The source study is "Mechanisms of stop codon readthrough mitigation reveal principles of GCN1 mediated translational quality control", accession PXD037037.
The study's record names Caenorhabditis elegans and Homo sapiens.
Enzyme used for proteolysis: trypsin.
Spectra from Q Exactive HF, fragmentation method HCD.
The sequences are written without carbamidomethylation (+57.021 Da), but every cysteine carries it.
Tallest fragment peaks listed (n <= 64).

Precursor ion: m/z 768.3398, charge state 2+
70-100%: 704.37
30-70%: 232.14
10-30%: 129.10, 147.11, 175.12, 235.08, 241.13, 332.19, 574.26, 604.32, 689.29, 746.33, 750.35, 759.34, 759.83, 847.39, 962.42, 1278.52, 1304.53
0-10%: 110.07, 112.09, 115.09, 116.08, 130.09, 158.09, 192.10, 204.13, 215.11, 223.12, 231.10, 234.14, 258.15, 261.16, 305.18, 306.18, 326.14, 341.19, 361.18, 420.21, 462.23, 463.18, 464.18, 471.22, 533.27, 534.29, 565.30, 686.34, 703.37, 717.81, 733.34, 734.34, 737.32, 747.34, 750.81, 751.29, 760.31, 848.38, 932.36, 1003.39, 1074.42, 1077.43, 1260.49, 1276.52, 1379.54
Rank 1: TRSNDDNEAATEGR
Confidence in the match: high
Alternatives: none close
Mods: none
Chemical formula: C57H94N22O28
Calculated monoisotopic mass: 1534.6608 Da
Matched intensity: 50%
Bonds covered: 12 of 13
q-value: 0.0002
Species: Caenorhabditis elegans
Precursor neutral mass: 1534.665 Da
Order taken from the database: S3-N4
Interpreted peaks: y1+ at 175.12, y2+ at 232.14, y3+ at 361.18, y4+ at 462.23, y5+ at 533.27, y6+ at 604.32, y7+ at 733.34, y8+ at 847.39, y9+ at 962.42, y10+ at 1077.43, y12+ at 1278.52, y13++ at 717.81, b2+ at 258.15, b5+ at 574.26, b6+ at 689.29, b8+ at 932.36, b9+ at 1003.39, b10+ at 1074.42, b12+ at 1304.53, y1-NH3+ at 158.09, y2-NH3+ at 215.11, y12-H2O+ at 1260.49, b2-NH3+ at 241.13, precursor-H2O++ at 759.34, precursor-NH3++ at 759.83, int. TE at 231.10, R-NH3 immonium at 112.09